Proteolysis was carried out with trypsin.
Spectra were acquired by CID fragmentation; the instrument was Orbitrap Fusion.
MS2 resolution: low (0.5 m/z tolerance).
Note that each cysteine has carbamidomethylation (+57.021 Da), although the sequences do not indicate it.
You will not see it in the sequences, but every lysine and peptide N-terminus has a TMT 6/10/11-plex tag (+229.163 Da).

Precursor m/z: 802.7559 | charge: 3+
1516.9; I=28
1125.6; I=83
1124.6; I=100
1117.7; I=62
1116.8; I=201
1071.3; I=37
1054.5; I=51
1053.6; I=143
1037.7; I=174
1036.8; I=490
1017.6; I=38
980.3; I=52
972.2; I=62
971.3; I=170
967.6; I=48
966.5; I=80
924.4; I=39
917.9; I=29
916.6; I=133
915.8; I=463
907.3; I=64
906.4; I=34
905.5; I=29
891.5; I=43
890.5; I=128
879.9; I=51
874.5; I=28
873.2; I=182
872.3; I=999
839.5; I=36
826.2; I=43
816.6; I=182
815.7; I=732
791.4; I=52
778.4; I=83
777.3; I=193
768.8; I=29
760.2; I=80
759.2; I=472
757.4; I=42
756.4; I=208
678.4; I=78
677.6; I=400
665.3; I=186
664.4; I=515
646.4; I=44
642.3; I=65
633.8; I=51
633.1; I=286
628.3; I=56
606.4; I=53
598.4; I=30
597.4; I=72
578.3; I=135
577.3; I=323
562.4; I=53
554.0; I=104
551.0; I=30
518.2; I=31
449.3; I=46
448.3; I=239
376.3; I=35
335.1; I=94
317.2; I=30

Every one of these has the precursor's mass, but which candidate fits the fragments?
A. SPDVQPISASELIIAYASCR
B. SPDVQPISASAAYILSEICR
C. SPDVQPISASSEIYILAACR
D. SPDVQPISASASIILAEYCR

Candidate B. Matched b and y fragment ions: 12 for A, 18 for B, 12 for C and 15 for D.

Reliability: near certain, 99%
Explained peaks: 335.1: y(2); 448.3: y(3); 449.3: y(3) isotope; 577.3: y(4); 578.3: y(4) isotope; 597.4: b(10)-H2O 2+; 606.4: b(10) 2+; 628.3: b(4); 633.1: b(11)-H2O 2+ or y(11)-H2O 2+; 646.4: y(5)-H2O; 664.4: y(5); 665.3: y(5) isotope; 677.6: y(12) 2+ or b(12) 2+; 756.4: b(5); 757.4: b(5) isotope; 759.2: b(13) 2+; 777.3: y(6) or y(14) 2+; 815.7: b(14) 2+; 826.2: y(15) 2+; 872.3: b(15) 2+; 890.5: y(7); 891.5: y(7) isotope; 915.8: b(16) 2+; 966.5: b(7); 967.6: b(7) isotope; 971.3: b(17)-H2O 2+; 1036.8: b(18) 2+; 1053.6: y(8) or b(8); 1116.8: b(19) 2+; 1124.6: y(9) or b(9); 1516.9: b(13)